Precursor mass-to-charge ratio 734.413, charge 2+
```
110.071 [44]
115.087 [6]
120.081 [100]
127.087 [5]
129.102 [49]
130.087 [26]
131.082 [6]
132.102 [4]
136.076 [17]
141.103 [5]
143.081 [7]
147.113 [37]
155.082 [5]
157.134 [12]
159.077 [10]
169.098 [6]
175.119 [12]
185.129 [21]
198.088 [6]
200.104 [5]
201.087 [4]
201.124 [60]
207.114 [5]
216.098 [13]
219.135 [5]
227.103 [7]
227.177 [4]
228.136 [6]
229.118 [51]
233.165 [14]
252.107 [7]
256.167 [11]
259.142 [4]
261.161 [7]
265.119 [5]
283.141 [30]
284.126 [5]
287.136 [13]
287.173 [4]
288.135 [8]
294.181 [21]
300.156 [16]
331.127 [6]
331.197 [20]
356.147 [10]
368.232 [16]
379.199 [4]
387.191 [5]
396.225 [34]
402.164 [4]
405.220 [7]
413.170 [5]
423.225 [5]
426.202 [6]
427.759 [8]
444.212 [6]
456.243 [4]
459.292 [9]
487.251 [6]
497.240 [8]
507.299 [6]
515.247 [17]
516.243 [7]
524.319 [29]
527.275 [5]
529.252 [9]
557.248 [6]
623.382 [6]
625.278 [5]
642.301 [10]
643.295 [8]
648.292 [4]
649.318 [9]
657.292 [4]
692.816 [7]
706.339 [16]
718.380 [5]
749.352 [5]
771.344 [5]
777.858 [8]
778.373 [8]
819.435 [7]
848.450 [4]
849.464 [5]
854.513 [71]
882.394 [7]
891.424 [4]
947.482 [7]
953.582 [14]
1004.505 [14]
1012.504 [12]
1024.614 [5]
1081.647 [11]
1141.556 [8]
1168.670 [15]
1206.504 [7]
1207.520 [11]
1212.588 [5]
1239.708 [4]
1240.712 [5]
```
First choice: DLASGAVPANLKPSK
Probability correct: 0.99
Modified residues: none
Share of listed intensity explained: 47%
Bonds covered: 9 of 14
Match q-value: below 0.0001
From protein: Microtubule associated protein 1A (MAP1A, G1SNP7)
Protein's organism: Oryctolagus cuniculus
Order not fixed by the main ion series: D1-L2, P8-L11, P13-S14
Matched peaks: 129.102 is y1-H2O, 130.087 is y1-NH3, 147.113 is y1, 198.088 is int ASG-H2O, 201.124 is a2, 216.098 is int ASG, 228.136 is int GAV, 229.118 is b2, 283.141 is int PAN, 287.136 is int ASGA, 300.156 is b3, 331.197 is y3, 387.191 is b4, 396.225 is int PANL, 426.202 is b5-H2O, 427.759 is y8++, 444.212 is b5, 459.292 is y4, 487.251 is a6, 497.240 is b6-H2O, 515.247 is b6, 524.319 is int PANLK, 854.513 is y8, 953.582 is y9, 1024.614 is y10, 1081.647 is y11, 1168.670 is y12, 1239.708 is y13, 1240.712 is y13 M+1

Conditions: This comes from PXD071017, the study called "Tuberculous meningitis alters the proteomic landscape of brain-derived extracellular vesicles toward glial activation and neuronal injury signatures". Derived from Oryctolagus cuniculus. Sample details: material: brain-derived extracellular vesicles. The proteins underwent trypsin digestion. Instrument of acquisition: Orbitrap Exploris 240.